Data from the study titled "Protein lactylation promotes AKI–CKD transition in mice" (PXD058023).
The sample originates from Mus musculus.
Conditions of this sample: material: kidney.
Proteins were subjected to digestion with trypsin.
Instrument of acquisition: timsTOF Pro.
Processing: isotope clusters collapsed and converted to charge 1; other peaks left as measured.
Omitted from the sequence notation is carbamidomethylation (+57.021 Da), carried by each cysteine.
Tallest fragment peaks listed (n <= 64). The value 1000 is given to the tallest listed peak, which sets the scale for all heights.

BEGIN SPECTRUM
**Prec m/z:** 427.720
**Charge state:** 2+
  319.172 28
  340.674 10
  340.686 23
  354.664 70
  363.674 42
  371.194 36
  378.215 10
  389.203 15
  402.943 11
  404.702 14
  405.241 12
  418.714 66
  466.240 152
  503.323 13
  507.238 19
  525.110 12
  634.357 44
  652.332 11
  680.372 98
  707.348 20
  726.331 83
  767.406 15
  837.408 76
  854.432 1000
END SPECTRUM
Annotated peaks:
319.172 → y3
466.240 → y4
680.372 → y5
340.686 → y5(2+)
767.406 → y6
389.203 → b3
371.194 → b3-H2O
418.714 → p-H2O(2+)
854.432 → p
Candidate: SSK[hydroxyisobutyryl]FGSR (90%)
PTMs: hydroxyisobutyrylation on K3
Backbone bonds with an ion: 4 of 6
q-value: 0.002
Taxon: Mus musculus
Observed mass: 853.425 Da